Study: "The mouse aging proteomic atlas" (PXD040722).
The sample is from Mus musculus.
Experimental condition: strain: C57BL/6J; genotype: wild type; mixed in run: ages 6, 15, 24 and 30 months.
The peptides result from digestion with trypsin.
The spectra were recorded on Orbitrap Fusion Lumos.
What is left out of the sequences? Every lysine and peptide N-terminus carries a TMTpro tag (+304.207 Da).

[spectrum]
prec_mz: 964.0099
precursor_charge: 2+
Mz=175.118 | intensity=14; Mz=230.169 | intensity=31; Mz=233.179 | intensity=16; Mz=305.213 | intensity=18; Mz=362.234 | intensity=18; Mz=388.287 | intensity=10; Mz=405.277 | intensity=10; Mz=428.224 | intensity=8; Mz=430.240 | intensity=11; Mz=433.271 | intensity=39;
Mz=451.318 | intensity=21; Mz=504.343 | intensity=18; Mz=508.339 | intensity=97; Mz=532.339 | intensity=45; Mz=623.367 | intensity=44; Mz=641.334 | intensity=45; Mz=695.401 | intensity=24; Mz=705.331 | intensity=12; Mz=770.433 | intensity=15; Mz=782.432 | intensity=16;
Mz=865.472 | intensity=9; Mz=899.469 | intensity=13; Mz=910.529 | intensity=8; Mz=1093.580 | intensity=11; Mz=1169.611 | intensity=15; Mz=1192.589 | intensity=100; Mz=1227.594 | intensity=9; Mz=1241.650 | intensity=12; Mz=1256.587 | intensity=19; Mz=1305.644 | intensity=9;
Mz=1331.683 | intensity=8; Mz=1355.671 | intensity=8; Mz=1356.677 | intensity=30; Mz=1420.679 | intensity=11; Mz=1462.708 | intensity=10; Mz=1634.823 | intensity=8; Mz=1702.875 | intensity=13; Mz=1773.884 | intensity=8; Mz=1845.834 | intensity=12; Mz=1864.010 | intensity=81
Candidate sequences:
#1 GAVYSM(ox)VEFN(deam)GK: confident
Molecular formula: C74[13C]14H137N15[15N]4O26S; Calculated mass: 1926.0054 Da; Precursor error: -0.1 ppm; Backbone bonds with an ion: 10 of 11; From protein: DNA damage-binding protein 1 (Ddb1, Q3U1J4); Taxon: Mus musculus; Observed mass: 1926.005 Da
What each peak is: 508.339: y2 | 532.339: b3 | 623.367: y3 | 433.271: b2 | 695.401: b4 | 451.318: y1 | 305.213: tag ion | 504.343: a3 | 362.234: b1 | 782.432: b5 | 770.433: y4 | 899.469: y5 | 1093.580: b8-CH4SO | 405.277: a2 | 865.472: b6-CH4SO | 1355.671: b10-CH4SO | 1331.683: y9-CH4SO